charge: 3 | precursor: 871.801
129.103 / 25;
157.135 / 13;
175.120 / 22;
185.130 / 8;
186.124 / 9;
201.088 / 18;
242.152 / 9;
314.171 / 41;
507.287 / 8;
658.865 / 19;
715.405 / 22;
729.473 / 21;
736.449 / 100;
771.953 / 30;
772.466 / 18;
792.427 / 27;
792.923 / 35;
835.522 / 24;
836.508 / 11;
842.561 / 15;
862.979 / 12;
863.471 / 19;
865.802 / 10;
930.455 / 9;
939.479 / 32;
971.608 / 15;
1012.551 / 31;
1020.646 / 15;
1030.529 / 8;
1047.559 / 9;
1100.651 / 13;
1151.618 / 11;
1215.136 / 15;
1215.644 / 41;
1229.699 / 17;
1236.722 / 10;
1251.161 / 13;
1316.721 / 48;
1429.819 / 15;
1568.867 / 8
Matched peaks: 175.12 is y(1) | 736.45 is y(6) | 835.52 is y(7) | 1020.65 is y(9) | 1236.72 is y(11) | 1215.14 is y(21)++ | 185.13 is b(2) | 242.15 is b(3) | 1012.55 is b(10) | 939.48 is b(17)++ | 186.12 is y(3)-H2O++ | 792.43 is y(13)-H2O++ | 792.92 is y(13)-NH3++ | 930.46 is b(17)-H2O++ | 157.14 is a(2) | 865.80 is prec-H2O+++ | 201.09 is int AE | 314.17 is int AEI | 1215.64 is y(21)++ isotope
Possible identities: {"LAGAEIARTEW[Oxidation]YSEGKVPLHTLR": 0.40}

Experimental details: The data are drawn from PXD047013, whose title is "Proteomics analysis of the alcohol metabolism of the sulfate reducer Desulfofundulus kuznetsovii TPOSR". Origin (species): Desulfofundulus sp. TPOSR. Recorded for this sample: strain: TPOSR (DSM 110707); genome: GCF_011393055.1; material: cells; treatment: lactate (20 mM) as electron donor; time: mid-exponential phase. Digest: trypsin. Acquired on Orbitrap Exploris 480 with HCD.